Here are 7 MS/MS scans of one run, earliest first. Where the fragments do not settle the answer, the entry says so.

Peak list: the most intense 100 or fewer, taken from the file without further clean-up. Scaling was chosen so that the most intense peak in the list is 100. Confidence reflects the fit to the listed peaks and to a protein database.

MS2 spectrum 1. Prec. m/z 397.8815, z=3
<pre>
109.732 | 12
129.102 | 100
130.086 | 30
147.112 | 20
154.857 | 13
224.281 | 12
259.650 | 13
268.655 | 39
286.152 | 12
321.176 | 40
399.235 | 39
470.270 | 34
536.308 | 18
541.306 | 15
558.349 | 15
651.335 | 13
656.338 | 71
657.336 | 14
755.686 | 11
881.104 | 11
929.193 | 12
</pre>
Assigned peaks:
147.11,y1 +K
321.18,y3 +SS
536.31,y5 +SK
268.66,y5^2
651.34,y6 +D
286.15,b2 +[Formyl]-TR
470.27,b4 +LA
541.31,b5 +A
656.34,b6 +D
129.10,y1-H2O
130.09,y1-NH3
259.65,y5-H2O^2
657.34,b6 13C
Plausible peptides: {"[Formyl]-TRLAADSKSSK": 0.85}
Mass error: -2.4 ppm | From protein: ADP,ATP carrier protein 2 (PET9, P18239)

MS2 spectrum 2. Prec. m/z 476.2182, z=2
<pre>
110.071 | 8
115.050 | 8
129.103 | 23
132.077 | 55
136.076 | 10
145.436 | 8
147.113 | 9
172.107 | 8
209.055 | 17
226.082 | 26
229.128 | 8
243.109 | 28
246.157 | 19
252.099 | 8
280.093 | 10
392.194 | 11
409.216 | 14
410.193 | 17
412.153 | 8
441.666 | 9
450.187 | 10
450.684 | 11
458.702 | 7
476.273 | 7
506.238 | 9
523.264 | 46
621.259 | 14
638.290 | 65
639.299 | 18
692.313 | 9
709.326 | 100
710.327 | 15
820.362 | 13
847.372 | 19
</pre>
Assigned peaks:
246.16,y2 +GR[Methyl]
409.22,y3 +Y
523.26,y4 +N
638.29,y5 +D
709.33,y6 +A
243.11,b2 +NQ
172.11,y1-NH3
229.13,y2-NH3
392.19,y3-NH3
506.24,y4-NH3
621.26,y5-NH3
820.36,y7-NH3
410.19,y7-H2O^2
226.08,b2-NH3
136.08,imm. Y
639.30,y5 13C
710.33,y6 13C
Plausible peptides: {"NQADNYGR[Methyl]": 0.90}
Mass error: +1.3 ppm | From protein: Mitochondrial inner membrane m-AAA protease component YTA12 (YTA12, P40341)

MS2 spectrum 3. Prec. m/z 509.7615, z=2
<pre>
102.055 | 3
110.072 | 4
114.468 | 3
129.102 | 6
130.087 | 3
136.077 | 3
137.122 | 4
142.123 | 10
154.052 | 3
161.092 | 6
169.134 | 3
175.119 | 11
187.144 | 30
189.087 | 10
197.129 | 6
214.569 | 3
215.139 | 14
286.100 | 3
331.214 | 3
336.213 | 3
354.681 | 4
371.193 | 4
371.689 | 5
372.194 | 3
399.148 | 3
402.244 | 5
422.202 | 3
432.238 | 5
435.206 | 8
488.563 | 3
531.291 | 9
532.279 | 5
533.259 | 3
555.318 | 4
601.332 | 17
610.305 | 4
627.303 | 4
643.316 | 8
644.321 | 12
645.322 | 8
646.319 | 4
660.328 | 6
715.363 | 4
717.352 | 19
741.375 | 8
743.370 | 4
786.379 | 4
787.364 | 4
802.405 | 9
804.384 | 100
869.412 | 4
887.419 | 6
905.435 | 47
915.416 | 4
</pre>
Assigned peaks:
175.12,y1 +R
402.24,y3 +LN
531.29,y4 +E
660.33,y5 +Q[Deamidated]
717.35,y6 +G
804.38,y7 +S
905.44,y8 +T
215.14,b2 +IT
643.32,y5-NH3
786.38,y7-H2O
787.36,y7-NH3
887.42,y8-H2O
197.13,b2-H2O
187.14,a2
161.09,int. TS-CO
189.09,int. TS
102.06,imm. E
Plausible peptides: {"ITSGQ[Deamidated]ELNR": 0.95}
Mass error: -0.6 ppm | From protein: Mitochondrial GTP/GDP carrier protein 1 (GGC1, P38988)

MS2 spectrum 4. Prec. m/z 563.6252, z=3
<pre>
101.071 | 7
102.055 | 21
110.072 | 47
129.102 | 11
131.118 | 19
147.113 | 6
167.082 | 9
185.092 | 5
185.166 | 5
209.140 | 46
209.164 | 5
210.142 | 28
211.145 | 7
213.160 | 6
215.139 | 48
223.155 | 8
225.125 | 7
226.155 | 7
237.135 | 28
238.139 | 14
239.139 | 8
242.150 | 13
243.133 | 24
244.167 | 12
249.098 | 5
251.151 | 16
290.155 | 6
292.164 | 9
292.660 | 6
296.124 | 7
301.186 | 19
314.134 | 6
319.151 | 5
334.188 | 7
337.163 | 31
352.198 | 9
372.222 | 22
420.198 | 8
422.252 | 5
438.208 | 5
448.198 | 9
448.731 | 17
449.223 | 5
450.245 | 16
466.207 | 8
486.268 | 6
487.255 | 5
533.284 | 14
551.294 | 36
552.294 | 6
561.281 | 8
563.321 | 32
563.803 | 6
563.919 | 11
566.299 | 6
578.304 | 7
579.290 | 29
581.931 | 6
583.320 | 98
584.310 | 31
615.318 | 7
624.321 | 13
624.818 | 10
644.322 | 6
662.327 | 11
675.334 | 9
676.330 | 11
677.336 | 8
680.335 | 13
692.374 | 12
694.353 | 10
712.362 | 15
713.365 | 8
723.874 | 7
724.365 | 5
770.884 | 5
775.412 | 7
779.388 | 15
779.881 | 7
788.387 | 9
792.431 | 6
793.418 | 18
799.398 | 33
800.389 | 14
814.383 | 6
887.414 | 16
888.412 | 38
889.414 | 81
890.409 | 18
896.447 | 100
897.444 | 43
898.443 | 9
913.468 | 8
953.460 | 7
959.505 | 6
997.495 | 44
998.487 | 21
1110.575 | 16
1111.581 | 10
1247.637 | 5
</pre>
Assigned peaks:
147.11,y1 +K
244.17,y2 +P
301.19,y3 +G
372.22,y4 +A
486.27,y5 +N
583.32,y6 +P
292.16,y6^2
712.36,y7 +E
799.40,y8 +S
896.45,y9 +P
448.73,y9^2
997.50,y10 +T
1110.58,y11 +L
1247.64,y12 +H
624.32,y12^2
724.37,y14^2 +AQ[Deamidated]
788.39,y15^2 +Q
242.15,b2 +LQ
579.29,b5 +AQ[Deamidated]H
692.37,b6 +L
793.42,b7 +T
129.10,y1-H2O
226.16,y2-H2O
566.30,y6-NH3
694.35,y7-H2O
615.32,y12-H2O^2
680.34,y13-NH3^2
779.39,y15-H2O^2
225.13,b2-NH3
561.28,b5-H2O
775.41,b7-H2O
959.51,b9-H2O
551.29,a5
167.08,int. PS-H2O
185.09,int. PS
215.14,int. LT
223.16,int. HL-CO
251.15,int. HL
296.12,int. PSE-H2O
314.13,int. PSE
334.19,int. HLT-H2O
352.20,int. HLT
466.21,int. QAQ[Deamidated]H
101.07,imm. Q
102.06,imm. E
110.07,imm. H
552.29,a5 13C
624.82,y12^2 13C
713.37,y7 13C
897.44,y9 13C
898.44,y9 13C2
1111.58,y11 13C
Plausible peptides: {"LQAQ[Deamidated]HLTPSEPNAGPK": 0.70, "LQ[Deamidated]AQHLTPSEPNAGPK": 0.25}
Positional isomers that this scan does not fully resolve.
From protein: Succinate/fumarate mitochondrial transporter (SFC1, P33303)

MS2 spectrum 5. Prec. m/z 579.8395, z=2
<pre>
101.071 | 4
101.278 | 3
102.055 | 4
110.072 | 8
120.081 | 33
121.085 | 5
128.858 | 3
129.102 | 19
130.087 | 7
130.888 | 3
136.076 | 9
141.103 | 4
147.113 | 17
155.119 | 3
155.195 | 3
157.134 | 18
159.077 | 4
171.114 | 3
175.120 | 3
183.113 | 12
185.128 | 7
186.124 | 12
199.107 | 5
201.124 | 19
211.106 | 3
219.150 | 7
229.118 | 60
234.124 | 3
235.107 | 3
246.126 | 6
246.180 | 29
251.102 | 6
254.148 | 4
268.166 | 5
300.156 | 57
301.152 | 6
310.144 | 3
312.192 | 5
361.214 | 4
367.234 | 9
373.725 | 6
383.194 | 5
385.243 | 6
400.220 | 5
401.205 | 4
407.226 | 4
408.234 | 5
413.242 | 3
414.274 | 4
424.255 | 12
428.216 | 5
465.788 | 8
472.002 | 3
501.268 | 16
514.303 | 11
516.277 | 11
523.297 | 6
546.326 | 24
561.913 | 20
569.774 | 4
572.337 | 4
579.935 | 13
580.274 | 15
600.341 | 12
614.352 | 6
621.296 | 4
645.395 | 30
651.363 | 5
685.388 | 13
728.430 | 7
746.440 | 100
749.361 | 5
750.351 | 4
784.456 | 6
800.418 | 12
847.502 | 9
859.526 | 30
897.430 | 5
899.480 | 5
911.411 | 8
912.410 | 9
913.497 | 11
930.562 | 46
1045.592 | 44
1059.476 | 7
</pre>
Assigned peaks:
147.11,y1 +K
246.18,y2 +V
361.21,y3 +D
546.33,y4 +K[Carbamidomethyl]
645.40,y5 +V
746.44,y6 +T
373.73,y6^2
859.53,y7 +I
930.56,y8 +A
465.79,y8^2
1045.59,y9 +D
523.30,y9^2
229.12,b2 +ID
300.16,b3 +A
413.24,b4 +I
913.50,b8
129.10,y1-H2O
130.09,y1-NH3
728.43,y6-H2O
211.11,b2-H2O
201.12,a2
385.24,a4
157.13,int. AI-CO
185.13,int. AI
301.15,int. K[Carbamidomethyl]D
400.22,int. VK[Carbamidomethyl]D
401.21,int. DAIT
501.27,int. TVK[Carbamidomethyl]D
Plausible peptides: {"IDAITVK[Carbamidomethyl]DVK": 0.50, "IDAITVKD[Carbamidomethyl]VK": 0.25}
Positional isomers that this scan does not fully resolve.

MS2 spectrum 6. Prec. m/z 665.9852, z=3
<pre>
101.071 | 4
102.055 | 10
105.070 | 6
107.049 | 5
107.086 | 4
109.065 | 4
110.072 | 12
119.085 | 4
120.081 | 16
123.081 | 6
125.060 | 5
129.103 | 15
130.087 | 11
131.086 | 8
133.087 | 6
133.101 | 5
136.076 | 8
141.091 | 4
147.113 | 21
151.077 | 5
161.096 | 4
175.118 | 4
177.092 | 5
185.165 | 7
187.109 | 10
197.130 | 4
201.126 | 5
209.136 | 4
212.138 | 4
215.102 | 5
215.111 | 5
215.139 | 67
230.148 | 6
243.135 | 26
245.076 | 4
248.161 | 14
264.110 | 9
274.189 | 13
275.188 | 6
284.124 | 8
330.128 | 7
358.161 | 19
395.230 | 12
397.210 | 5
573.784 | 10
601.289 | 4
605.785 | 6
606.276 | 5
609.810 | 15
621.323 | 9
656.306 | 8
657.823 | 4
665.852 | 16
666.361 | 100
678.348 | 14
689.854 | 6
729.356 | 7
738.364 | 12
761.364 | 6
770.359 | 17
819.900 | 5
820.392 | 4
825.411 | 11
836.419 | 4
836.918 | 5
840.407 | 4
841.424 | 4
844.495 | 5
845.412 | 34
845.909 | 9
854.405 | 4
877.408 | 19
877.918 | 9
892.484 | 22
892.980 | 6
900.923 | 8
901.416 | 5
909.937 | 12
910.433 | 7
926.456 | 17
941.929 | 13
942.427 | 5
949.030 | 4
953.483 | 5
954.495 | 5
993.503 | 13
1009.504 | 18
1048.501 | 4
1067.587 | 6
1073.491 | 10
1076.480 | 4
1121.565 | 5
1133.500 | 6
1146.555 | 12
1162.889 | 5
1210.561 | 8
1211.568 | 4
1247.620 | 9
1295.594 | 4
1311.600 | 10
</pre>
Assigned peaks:
147.11,y1 +K
248.16,y2 +T
395.23,y3 +F
621.32,y5 +PE
678.35,y6 +G
825.41,y7 +F
926.46,y8 +T
1073.49,y9 +M[Oxidation]
1210.56,y10 +H
605.79,y10^2
1311.60,y11 +T
656.31,y11^2
770.36,y13^2 +S[Formyl]I
819.90,y14^2 +V
877.41,y15^2 +D
941.93,y16^2 +E
243.14,b2 +LE
358.16,b3 +D
129.10,y1-H2O
130.09,y1-NH3
230.15,y2-H2O
1009.50,y9-CH4SO
1146.56,y10-CH4SO
573.78,y10-CH4SO^2
738.36,y13-CH4SO^2
761.36,y13-H2O^2
845.41,y15-CH4SO^2
909.94,y16-CH4SO^2
215.14,a2
187.11,int. DV-CO
215.10,int. DV
245.08,int. ED
284.12,int. GPE
330.13,int. DVS[Formyl]
102.06,imm. E
110.07,imm. H
120.08,imm. F
845.91,y15-CH4SO^2 13C
910.43,y16-CH4SO^2 13C
942.43,y16^2 13C
1211.57,y10 13C
Plausible peptides: {"LEDVS[Formyl]ITHM[Oxidation]TFGPEFTK": 0.85}
Mass error: +2.1 ppm | From protein: Prohibitin-1 (PHB1, P40961)

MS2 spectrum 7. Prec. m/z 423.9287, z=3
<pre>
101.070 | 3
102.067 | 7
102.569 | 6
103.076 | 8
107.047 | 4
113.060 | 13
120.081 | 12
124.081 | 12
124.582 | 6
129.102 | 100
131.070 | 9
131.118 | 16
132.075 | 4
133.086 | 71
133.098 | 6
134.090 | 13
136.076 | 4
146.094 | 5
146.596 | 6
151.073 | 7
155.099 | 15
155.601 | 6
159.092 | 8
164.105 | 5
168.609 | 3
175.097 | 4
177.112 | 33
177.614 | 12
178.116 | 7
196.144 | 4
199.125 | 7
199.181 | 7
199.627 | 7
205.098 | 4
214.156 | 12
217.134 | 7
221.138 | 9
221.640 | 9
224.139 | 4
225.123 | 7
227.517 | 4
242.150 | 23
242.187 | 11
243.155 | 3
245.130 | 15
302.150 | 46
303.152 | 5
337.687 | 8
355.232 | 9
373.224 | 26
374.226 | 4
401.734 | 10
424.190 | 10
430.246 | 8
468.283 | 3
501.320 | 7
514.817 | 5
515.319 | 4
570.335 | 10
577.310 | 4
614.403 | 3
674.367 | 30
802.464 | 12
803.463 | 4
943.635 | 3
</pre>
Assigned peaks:
205.10,y1 +W
302.15,y2 +P
430.25,y3 +K
577.31,y4 +F
674.37,y5 +P
337.69,y5^2
802.46,y6 +K
401.73,y6^2
514.82,y8^2 +LL
242.15,b2 +LQ
355.23,b3 +L
570.34,y9-NH3^2
224.14,b2-H2O
225.12,b2-NH3
214.16,a2
373.22,int. KPF
501.32,int. KPFK
101.07,imm. Q
120.08,imm. F
159.09,imm. W
243.16,b2 13C
303.15,y2 13C
374.23,int. KPF 13C
515.32,y8^2 13C
803.46,y6 13C
Plausible peptides: {"LQLLKPFKPW": 0.99}
Mass error: -0.2 ppm | From protein: Aconitate hydratase, mitochondrial (ACO1, P19414)

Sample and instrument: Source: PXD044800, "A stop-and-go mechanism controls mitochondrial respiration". Sample organism: Saccharomyces cerevisiae. The study asks how assembly of respiratory complex IV and ATP synthase (complex V) is coordinated in yeast mitochondria, identifying the protein Mra1 as a brake on complex IV assembly. Mitochondria from wild-type and knockout yeast were analysed by complexome profiling (blue-native gel slices) and by differential label-free proteomics of triplicate mitochondrial preparations. Enzyme used for proteolysis: trypsin. The instrument was Orbitrap Exploris 480.